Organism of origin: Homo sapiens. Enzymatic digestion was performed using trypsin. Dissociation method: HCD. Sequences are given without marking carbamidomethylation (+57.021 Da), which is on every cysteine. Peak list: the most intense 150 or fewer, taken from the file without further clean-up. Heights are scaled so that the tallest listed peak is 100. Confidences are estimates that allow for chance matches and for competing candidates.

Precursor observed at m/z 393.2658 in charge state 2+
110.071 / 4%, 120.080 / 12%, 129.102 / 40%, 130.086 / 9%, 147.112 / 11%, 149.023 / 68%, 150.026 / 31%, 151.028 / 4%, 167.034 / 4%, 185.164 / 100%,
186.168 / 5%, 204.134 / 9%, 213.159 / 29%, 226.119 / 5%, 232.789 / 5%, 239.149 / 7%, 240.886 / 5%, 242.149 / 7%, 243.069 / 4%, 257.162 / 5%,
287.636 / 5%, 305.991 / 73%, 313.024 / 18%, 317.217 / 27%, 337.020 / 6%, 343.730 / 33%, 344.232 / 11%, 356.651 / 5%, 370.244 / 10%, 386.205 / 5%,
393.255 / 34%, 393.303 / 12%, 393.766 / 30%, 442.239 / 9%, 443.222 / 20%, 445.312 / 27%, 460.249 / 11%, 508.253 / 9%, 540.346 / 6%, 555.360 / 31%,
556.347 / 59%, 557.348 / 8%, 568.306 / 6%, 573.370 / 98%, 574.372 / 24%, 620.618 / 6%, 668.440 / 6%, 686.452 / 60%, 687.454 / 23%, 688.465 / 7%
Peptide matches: {"VLQKLGK": 0.98}
Mods: none; Elemental formula: C36H68N10O9; Precursor error: -0.0 ppm; Explained intensity: 57%; Measured neutral mass: 784.517 Da
Peaks accounted for:
| m/z | ion |
|---|---|
| 147.112 | y1 |
| 204.134 | y2 |
| 317.217 | y3 |
| 445.312 | y4 |
| 573.370 | y5 |
| 686.452 | y6 |
| 343.730 | y6++ |
| 213.159 | b2 |
| 129.102 | y1-H2O |
| 130.086 | y1-NH3 |
| 556.347 | y5-NH3 |
| 185.164 | a2 |
| 242.149 | internal LQ |
| 257.162 | internal QK |
| 370.244 | internal LQK |
| 186.168 | a2 isotope |
| 344.232 | y6++ isotope |
| 557.348 | y5-NH3 isotope |
| 574.372 | y5 isotope |
| 687.454 | y6 isotope |